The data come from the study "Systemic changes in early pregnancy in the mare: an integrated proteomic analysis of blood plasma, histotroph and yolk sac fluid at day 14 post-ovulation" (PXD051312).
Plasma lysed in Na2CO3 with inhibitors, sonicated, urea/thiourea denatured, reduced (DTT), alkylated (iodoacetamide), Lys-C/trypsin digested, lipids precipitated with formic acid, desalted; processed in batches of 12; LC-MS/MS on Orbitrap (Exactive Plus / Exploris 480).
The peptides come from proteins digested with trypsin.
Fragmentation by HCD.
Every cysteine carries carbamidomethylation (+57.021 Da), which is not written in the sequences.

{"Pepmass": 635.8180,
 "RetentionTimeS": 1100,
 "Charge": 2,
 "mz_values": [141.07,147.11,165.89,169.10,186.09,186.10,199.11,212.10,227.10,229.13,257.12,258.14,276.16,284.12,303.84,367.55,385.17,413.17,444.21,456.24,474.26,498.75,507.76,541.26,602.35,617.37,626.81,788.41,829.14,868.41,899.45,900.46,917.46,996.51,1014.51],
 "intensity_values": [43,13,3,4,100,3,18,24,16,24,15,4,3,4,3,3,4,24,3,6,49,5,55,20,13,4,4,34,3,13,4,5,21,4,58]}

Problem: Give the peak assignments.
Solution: y1 (147.11); internal AP (169.10); b3 (186.09); internal PT (199.11); internal PE (227.10); a4 (229.13); b4 (257.12); y2-H2O (258.14); y2 (276.16); internal PEG (284.12); internal PEGE (413.17); internal EGEK (444.21); y4-H2O (456.24); y4 (474.26); y9-H2O²⁺ (498.75); y9²⁺ (507.76); internal PEGEK (541.26); y5 (602.35); precursor-H2O²⁺ (626.81); y7 (788.41); y8-H2O (899.45); y8 (917.46); y9-H2O (996.51); y9 (1014.51)

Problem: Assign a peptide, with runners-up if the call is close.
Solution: GGAAPEGEKPTEK, probability 99%

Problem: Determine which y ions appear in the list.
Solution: y1, y2, y4, y5, y7, y8 and y9.

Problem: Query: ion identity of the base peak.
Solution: Ion: b3. m/z: 186.09. Corresponds to the first 3 residues (GGA), charge 1+.

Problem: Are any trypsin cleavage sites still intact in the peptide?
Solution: Zero missed sites.

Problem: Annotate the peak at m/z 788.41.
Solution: m/z 788.41 is identified as y7, representing the last 7 residues (GEKPTEK), charge 1+.